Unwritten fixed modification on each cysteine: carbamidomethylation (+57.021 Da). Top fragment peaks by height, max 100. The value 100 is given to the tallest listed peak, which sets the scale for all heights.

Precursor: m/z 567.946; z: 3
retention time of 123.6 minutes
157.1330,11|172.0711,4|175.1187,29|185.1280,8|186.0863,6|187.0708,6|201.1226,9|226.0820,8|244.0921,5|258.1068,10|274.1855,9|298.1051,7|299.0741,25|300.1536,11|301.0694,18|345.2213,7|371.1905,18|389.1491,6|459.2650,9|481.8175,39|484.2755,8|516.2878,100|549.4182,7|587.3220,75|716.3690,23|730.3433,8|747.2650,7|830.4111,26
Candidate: LAGELMDAANEAGNAVR - near certain
Share of listed intensity explained: 77%; Cleavages seen: 12 of 16; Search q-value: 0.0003; Order not fixed by the main ion series: L1-A2, G3-E4, M6-D7
Assigned peaks: 175.1187: y1 | 274.1855: y2 | 345.2213: y3 | 459.2650: y4 | 516.2878: y5 | 587.3220: y6 | 716.3690: y7 | 830.4111: y8 | 185.1280: b2 | 371.1905: b4 | 484.2755: b5 | 730.3433: b7 | 157.1330: a2 | 172.0711: GN internal | 186.0863: AN internal | 187.0708: GE internal | 226.0820: NE-H2O internal | 244.0921: NE internal | 258.1068: AGE internal | 300.1536: GEL internal | 389.1491: MDAA internal

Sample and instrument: Digest: trypsin. Run on Q Exactive.